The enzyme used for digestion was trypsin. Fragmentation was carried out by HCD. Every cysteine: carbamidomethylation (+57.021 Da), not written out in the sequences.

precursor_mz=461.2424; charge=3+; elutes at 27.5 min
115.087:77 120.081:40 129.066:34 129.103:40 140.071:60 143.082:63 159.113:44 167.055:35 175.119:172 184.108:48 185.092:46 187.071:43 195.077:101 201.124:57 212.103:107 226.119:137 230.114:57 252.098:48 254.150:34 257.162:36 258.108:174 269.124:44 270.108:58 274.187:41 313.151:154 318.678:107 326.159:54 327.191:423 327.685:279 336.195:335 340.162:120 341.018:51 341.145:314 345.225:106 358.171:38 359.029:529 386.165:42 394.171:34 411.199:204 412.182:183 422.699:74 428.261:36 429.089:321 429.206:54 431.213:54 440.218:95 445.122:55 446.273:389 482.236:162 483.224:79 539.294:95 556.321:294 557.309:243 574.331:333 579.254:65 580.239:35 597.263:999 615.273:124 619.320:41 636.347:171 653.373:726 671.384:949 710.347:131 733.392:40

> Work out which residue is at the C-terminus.
R, arginine.

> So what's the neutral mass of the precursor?
That works out to 1380.705 Da: (m/z − 1.00728) × 3.

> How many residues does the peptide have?
14 residues long.

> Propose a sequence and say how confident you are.
(-17.03)-QTGAAADIPQTAVR
How sure: 99%

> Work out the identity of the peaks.
175.119: y1, 274.187: y2, 345.225: y3, 446.273: y4, 574.331: y5, 671.384: y6, 336.195: y6 2+, 270.108: b3, 341.145: b4, 412.182: b5, 483.224: b6, 257.162: y2-NH3, 428.261: y4-H2O, 556.321: y5-H2O, 557.309: y5-NH3, 653.373: y6-H2O, 327.191: y6-H2O 2+, 327.685: y6-NH3 2+, 195.077: b2-H2O, 252.098: b3-H2O, 394.171: b5-H2O, 580.239: b7-H2O, 185.092: a2, 313.151: a4, 115.087: internal AA-CO, 129.066: internal GA, 143.082: internal AA, 187.071: internal AD, 212.103: internal QT-H2O, 226.119: internal PQ, 230.114: internal QT, 258.108: internal AAD

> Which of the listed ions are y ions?
y1, y2, y3, y4, y5 and y6.

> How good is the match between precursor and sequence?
+4.1 ppm, based on a calculated m/z of 461.2405.

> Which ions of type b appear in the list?
b3, b4, b5 and b6.